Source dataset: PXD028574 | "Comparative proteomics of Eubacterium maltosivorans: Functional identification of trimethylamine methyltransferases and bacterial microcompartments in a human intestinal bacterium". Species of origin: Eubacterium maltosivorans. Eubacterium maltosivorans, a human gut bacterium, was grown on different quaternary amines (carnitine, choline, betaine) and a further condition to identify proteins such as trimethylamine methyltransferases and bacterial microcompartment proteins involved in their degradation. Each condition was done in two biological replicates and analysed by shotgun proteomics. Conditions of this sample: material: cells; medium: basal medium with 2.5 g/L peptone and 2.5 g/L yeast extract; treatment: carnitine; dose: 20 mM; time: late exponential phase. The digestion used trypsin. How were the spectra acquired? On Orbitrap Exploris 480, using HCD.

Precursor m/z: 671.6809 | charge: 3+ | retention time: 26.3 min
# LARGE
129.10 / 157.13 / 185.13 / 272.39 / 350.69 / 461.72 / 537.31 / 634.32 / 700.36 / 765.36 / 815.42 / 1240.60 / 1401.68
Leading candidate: LAAEVKDLDTEQYFSKR
ID confidence: very likely
Other contenders: -
Modified residues: none; Elemental formula: C89H141N23O30; Monoisotopic mass: 2012.0215 Da; Mass error: -0.3 ppm; Intensity explained: 47%; Cleavages seen: 4 of 16; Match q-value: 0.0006; Source protein: 3-oxoacyl-[acyl-carrier-protein] synthase 2 (fabF, A0A4P9C408); Protein positions: 48-64; Protein's organism: Eubacterium maltosivorans; Residues whose order the peaks leave open: L1-A2, A3-K6, D7-Q12, F14-R17
Peak identities: {"a2": 157.13, "b2": 185.13, "y4": 537.31, "y5": 700.36, "y11": 1401.68, "y5²⁺": 350.69}